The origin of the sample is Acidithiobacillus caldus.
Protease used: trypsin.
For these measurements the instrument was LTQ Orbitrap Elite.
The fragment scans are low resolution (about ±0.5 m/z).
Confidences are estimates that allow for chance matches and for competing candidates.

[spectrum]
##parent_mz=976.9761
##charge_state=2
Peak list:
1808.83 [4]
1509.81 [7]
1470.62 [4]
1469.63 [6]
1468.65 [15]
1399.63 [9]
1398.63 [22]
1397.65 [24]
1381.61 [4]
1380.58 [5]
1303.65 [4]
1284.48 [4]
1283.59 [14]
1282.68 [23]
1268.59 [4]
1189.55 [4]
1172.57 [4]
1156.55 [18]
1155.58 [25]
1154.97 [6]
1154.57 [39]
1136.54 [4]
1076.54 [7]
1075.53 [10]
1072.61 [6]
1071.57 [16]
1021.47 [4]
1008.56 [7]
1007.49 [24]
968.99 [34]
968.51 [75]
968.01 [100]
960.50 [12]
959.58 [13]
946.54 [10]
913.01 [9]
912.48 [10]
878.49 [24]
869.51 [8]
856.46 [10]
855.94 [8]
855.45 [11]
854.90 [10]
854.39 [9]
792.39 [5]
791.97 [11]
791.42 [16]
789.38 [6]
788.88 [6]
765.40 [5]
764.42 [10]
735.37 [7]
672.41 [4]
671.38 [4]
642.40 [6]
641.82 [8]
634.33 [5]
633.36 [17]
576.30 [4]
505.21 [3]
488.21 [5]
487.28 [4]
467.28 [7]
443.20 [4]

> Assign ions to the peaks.
467.28 = b(4)-H2O | 487.28 = y(4)-H2O | 488.21 = y(4)-NH3 | 505.21 = y(4) | 576.30 = y(5) | 633.36 = y(6) | 634.33 = y(6) isotope | 641.82 = y(11)(2+) | 671.38 = b(6) | 764.42 = y(7) | 765.40 = y(7) isotope | 788.88 = b(14)(2+) | 791.42 = y(14)(2+) | 854.39 = b(15)(2+) | 878.49 = y(8) | 912.48 = y(16)(2+) | 946.54 = b(8) | 968.01 = parent-H2O(2+) | 1007.49 = y(9) | 1008.56 = y(9) isotope | 1075.53 = b(9) | 1076.54 = b(9) isotope | 1136.54 = y(10)-H2O | 1154.57 = y(10) | 1172.57 = b(10)-NH3 | 1189.55 = b(10) | 1282.68 = y(11) | 1283.59 = y(11) isotope | 1303.65 = b(11)-NH3 | 1380.58 = y(12)-NH3 | 1381.61 = y(12)-NH3 isotope | 1397.65 = y(12) | 1398.63 = y(12) isotope | 1468.65 = y(13) | 1469.63 = y(13) isotope

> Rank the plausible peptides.
1) EIELADKFENMGAQMVK - 99%

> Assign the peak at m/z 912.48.
m/z 912.48 is y(16)(2+): the last 16 residues (IELADKFENMGAQMVK), charge 2+.

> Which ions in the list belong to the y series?
y4, y5, y6, y7, y8, y9, y10, y11, y12, y13, y14 and y16.

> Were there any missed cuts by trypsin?
1 skipped, after K7.

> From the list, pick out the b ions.
b6, b8, b9, b10, b14 and b15.